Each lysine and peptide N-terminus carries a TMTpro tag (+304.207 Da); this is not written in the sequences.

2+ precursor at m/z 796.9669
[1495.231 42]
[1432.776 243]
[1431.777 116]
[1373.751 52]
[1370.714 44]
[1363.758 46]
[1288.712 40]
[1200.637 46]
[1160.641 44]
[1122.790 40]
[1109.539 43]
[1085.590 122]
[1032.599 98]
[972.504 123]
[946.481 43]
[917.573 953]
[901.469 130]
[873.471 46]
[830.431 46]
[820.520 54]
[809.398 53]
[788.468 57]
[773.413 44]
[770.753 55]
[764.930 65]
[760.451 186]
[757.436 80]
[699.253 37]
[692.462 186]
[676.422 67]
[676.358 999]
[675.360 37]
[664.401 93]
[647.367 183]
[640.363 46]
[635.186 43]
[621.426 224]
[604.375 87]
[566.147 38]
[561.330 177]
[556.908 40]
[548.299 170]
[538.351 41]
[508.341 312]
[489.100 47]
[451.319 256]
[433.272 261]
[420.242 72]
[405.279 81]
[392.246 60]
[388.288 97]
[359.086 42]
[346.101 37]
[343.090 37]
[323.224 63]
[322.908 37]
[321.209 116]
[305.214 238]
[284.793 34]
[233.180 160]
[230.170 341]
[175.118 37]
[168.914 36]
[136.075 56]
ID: QQDPGAALGK (99%)
PTMs: only the fixed ones
Bonds covered: 9 of 9
From protein: Acyl-CoA synthetase short-chain family member 3, mitochondrial (Acss3, Q14DH7)
Residues: 397-406
Residues the ladder does not order: none
Fragment assignments: 451.319: y1 | 508.341: y2 | 621.426: y3 | 692.462: y4 | 820.520: y6 | 917.573: y7 | 1032.599: y8 | 433.272: b1 | 561.330: b2 | 676.358: b3 | 773.413: b4 | 830.431: b5 | 901.469: b6 | 972.504: b7 | 1085.590: b8 | 405.279: a1 | 873.471: a6 | 305.214: intact tag

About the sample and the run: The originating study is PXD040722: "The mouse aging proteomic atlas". Species sampled: Mus musculus. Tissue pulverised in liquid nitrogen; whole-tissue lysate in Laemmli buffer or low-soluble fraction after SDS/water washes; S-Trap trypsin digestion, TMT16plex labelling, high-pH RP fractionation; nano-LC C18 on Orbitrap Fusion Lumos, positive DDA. Experimental condition: strain: C57BL/6J; genotype: wild type; mixed in run: ages 6, 15, 24 and 30 months. Enzyme: trypsin. Mass spectrometer used: Orbitrap Fusion Lumos.